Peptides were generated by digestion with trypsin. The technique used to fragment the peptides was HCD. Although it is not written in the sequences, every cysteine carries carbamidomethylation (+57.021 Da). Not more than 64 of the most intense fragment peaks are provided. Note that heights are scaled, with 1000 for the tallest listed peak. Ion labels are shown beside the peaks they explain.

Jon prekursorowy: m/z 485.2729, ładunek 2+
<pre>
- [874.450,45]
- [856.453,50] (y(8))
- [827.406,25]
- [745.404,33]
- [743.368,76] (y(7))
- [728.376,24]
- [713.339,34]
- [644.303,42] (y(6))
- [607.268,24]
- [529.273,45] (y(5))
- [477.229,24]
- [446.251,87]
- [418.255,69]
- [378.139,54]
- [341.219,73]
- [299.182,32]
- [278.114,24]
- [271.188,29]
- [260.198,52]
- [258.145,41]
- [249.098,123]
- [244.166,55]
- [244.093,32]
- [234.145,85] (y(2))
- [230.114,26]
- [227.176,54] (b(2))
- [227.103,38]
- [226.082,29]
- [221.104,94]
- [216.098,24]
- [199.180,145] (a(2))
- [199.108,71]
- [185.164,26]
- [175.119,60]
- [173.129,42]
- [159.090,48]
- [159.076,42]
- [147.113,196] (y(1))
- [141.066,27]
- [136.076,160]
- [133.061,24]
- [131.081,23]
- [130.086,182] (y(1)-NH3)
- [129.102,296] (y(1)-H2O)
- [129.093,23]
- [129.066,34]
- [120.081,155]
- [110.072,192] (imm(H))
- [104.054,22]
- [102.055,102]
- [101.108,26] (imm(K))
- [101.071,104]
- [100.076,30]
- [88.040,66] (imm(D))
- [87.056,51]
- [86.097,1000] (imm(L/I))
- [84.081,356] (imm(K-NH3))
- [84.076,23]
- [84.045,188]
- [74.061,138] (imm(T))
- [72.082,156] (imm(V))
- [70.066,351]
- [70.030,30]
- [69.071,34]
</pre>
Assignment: ILVDTHGSK, very strong, 99%
Mods: none; Molecular formula: C42H72N12O14; Mass error: +2.2 ppm; Explained intensity: 53%; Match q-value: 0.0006; Neutral mass: 968.531 Da; Cleavage: one end was not made by the enzyme